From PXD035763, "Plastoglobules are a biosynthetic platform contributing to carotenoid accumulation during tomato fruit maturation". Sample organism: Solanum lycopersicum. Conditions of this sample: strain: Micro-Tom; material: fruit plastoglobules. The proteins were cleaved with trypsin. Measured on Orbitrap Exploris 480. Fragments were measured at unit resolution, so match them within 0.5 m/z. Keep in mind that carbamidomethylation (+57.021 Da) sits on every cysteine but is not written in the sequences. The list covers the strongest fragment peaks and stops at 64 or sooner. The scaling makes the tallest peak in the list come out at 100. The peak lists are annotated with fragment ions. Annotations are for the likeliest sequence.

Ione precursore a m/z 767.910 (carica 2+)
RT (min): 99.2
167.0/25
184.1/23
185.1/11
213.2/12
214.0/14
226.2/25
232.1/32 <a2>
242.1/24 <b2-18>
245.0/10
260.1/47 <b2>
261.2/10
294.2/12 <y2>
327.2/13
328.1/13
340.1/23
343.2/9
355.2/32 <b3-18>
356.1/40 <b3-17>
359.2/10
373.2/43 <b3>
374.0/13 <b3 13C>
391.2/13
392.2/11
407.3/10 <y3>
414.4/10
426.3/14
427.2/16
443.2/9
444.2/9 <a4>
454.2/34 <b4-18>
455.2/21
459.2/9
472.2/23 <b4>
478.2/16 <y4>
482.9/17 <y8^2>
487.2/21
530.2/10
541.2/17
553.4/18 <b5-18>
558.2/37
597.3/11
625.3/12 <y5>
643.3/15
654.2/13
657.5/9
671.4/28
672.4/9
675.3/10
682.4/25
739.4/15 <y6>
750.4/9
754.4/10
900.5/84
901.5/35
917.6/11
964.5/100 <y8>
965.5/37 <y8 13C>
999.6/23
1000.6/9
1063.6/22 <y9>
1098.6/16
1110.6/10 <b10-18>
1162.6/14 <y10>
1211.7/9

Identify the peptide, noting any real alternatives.
QMIVVPQNFAIM[Oxidation]K
Est. probability: 99%

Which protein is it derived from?
Cupin type-1 domain-containing protein (LOC101253426, A0A3Q7I7H2), residues 413 to 425.

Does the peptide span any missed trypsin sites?
No missed sites.

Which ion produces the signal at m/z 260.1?
m/z 260.1: b2, the first 2 residues (QM), charge 1+.

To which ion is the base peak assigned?
You are looking at y8 at m/z 964.5, which corresponds to the last 8 residues (PQNFAIMK), charge 1+.